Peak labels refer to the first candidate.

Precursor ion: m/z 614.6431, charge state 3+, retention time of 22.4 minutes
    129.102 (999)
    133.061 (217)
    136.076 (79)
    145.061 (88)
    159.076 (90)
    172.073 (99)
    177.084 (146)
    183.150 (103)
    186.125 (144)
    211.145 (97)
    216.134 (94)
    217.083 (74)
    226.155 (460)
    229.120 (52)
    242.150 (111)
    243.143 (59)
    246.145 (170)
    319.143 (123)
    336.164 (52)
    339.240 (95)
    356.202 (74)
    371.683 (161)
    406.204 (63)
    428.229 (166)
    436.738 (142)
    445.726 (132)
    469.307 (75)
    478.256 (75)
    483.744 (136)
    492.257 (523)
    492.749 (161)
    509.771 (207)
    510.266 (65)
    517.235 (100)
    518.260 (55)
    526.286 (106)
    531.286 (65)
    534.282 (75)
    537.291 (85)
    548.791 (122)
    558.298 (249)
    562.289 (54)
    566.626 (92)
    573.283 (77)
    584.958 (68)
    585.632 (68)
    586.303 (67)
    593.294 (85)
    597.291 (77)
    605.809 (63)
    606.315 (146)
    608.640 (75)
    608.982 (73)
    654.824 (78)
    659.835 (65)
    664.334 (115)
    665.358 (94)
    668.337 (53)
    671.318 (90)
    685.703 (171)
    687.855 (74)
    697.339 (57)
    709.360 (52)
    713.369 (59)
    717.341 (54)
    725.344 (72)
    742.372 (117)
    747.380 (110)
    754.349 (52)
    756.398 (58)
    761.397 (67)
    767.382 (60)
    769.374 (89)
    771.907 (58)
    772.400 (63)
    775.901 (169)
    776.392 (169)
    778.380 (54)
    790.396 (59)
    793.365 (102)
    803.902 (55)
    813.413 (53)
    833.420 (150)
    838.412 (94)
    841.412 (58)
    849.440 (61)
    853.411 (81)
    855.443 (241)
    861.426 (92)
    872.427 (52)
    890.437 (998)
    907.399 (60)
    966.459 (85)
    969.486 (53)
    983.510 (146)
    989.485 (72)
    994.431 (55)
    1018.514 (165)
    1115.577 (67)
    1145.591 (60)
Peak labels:
177.084  y2 +SA
790.396  y7
861.426  y8 +A
989.485  y9 +Q
1145.591  y11 +GV
573.283  y11²⁺
654.824  y12²⁺ +Y
747.380  y14²⁺ +GK
775.901  y15²⁺ +G
849.440  y16²⁺ +F
566.626  y16³⁺
585.632  y17³⁺ +G
145.061  b2 +SG
534.282  b6
697.339  b7 +Y
754.349  b8 +G
853.411  b9 +V
769.374  b15²⁺
833.420  b16²⁺ +K
159.076  y2-H2O
772.400  y7-H2O
767.382  y15-NH3²⁺
517.235  b6-NH3
518.260  b11-NH3²⁺
608.640  precursor-H2O³⁺
608.982  precursor-NH3³⁺
136.076  Imm-Y
776.392  y15²⁺+i
Shortlist:
1. SGFGGKYGVQADRVDKSA [99%]
Mods: none; Molecular formula: C79H124N24O27; Theoretical neutral mass: 1840.9068 Da; Mass error: +0.4 ppm; Intensity explained: 20%; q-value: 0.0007; Species: Homo sapiens; Observed mass: 1840.907 Da; Stretches of unproven order: G5-K6, D12-D15, S17-A18

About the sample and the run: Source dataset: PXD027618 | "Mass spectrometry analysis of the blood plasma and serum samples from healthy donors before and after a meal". The sample analysed here came from Homo sapiens. Sample details: material: blood serum; clinical group: healthy; extract: endogenous peptides (below 10 kDa ultrafiltrate, C18 desalted). The samples were not digested with a protease. Data acquired on Q Exactive HF.